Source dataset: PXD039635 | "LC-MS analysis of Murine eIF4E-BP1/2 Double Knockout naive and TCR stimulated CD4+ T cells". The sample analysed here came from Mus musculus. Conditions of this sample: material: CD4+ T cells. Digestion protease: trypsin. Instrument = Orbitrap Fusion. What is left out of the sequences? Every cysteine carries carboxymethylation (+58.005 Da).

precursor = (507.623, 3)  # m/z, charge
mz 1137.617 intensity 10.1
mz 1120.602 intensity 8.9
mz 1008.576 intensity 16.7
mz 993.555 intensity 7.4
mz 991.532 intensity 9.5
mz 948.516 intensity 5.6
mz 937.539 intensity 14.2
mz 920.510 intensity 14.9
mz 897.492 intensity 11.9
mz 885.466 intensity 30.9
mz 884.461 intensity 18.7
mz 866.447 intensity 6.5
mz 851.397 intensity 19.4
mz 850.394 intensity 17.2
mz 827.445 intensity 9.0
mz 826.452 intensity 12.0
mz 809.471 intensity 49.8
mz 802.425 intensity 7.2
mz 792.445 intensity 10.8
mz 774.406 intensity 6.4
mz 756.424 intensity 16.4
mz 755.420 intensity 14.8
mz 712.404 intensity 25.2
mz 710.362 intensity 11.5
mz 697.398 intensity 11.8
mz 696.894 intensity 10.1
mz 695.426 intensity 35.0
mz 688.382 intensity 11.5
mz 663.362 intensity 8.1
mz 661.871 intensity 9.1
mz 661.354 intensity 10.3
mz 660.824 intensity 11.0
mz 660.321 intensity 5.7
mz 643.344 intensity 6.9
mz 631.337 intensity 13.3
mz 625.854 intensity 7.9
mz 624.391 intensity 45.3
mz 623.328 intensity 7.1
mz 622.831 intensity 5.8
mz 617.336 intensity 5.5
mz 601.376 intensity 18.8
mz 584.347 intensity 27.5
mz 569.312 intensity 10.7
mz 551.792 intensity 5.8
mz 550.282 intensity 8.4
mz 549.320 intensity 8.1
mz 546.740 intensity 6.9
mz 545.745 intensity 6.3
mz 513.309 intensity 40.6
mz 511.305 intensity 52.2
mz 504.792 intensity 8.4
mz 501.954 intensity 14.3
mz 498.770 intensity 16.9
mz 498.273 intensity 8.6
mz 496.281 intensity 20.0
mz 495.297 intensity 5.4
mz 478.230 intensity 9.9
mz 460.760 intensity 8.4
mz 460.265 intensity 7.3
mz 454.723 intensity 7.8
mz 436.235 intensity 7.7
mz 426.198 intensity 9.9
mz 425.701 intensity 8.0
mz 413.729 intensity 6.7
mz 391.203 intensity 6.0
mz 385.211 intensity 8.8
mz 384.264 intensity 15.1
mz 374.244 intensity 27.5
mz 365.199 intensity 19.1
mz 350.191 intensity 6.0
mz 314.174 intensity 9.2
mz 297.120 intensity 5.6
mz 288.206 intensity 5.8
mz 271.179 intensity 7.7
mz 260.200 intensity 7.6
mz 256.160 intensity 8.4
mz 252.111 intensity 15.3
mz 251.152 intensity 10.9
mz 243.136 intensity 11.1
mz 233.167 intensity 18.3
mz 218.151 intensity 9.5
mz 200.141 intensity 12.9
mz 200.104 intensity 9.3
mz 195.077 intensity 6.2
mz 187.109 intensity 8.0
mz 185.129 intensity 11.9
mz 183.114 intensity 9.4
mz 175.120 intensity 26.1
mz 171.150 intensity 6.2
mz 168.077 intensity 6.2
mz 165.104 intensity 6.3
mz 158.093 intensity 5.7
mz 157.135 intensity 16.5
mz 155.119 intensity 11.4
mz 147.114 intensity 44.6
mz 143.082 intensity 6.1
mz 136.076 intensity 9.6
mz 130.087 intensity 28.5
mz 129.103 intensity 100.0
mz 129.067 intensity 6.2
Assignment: KAALEAQNALHNIK
Probability: 0.99
Alternatives: none
Formula: C66H113N21O20; Share of listed intensity explained: 66%; Bonds covered: 13 of 13; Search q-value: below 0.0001; Organism: Mus musculus; Residues whose order the peaks leave open: none
Annotation:
129.103 → y1-H2O
130.087 → y1-NH3
143.082 → internal AA
147.114 → y1
157.135 → internal AL-CO
183.114 → b2-NH3
185.129 → internal AL
200.104 → internal AQ
200.141 → b2
243.136 → internal LE
251.152 → internal LH
252.111 → internal HN
256.160 → y4²⁺
260.200 → y2
271.179 → b3
314.174 → internal ALE
365.199 → internal LHN
374.244 → y3
384.264 → b4
385.211 → internal AALE
413.729 → b8²⁺
436.235 → internal NALH
460.760 → y8-NH3²⁺
495.297 → b5-H2O
496.281 → b5-NH3
501.954 → precursor-NH3³⁺
504.792 → y9²⁺
511.305 → y4
513.309 → b5
569.312 → y10²⁺
584.347 → b6
617.336 → y11-NH3²⁺
622.831 → b12-NH3²⁺
623.328 → b12-NH3²⁺+i
624.391 → y5
625.854 → y11²⁺
631.337 → b12²⁺
688.382 → y13-NH3²⁺
695.426 → y6
696.894 → y13²⁺
697.398 → y13²⁺+i
712.404 → b7
792.445 → y7-NH3
809.471 → y7
826.452 → b8
897.492 → b9
920.510 → y8-NH3
937.539 → y8
991.532 → y9-NH3
993.555 → b10-NH3
1008.576 → y9
1120.602 → y10-NH3
1137.617 → y10